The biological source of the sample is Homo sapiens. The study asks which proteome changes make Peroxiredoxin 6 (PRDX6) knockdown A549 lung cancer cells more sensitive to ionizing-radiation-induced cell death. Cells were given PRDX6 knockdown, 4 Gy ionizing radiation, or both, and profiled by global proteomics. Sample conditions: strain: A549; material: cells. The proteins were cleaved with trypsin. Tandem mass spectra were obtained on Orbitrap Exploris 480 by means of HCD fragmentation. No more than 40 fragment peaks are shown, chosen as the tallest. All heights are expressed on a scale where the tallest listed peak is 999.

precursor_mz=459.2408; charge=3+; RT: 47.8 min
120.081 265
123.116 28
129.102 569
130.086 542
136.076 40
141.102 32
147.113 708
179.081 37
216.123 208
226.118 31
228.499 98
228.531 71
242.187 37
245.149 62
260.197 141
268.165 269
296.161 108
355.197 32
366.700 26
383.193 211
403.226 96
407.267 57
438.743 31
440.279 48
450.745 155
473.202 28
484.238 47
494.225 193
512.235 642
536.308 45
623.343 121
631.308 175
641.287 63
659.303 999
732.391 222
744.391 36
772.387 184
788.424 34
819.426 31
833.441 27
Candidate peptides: no peptide assigned
Precursor neutral mass: 1374.701 Da